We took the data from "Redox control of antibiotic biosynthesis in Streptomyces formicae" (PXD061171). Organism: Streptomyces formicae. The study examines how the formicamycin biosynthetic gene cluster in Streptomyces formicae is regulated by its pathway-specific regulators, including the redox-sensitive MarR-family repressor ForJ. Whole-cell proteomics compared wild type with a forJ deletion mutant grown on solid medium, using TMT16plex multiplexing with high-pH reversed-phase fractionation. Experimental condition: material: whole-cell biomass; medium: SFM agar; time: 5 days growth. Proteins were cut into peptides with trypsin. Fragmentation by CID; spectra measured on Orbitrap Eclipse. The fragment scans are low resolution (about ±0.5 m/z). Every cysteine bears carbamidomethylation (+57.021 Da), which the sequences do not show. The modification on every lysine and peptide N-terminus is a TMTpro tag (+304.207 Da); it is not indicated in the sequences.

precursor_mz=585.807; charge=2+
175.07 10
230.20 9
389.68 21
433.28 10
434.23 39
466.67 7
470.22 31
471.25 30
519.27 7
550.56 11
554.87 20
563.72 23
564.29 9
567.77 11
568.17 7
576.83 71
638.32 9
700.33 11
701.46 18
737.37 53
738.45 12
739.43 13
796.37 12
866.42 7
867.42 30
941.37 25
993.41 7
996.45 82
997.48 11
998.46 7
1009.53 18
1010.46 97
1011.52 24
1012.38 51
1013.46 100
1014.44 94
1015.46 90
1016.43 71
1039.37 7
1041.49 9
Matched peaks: 175.07 y_1+; 434.23 b_1+; 564.29 b_2-NH3+; 576.83 prec-H2O++; 638.32 b_3+; 737.37 y_7+; 738.45 y_7+ iso1; 739.43 b_4+; 796.37 b_5+; 867.42 b_6+; 996.45 b_7+; 997.48 b_7+ iso1
Peptide call: EFGTGAER (99%)
PTMs: only the fixed ones
Chemical formula: C44[13C]7H80N12[15N]2O17
Matched intensity: 30%
Bonds covered: 6 of 7
Protein match: Lactoylglutathione lyase-related lyase (KY5_0936, A0A291Q3A7)
Observed mass: 1169.599 Da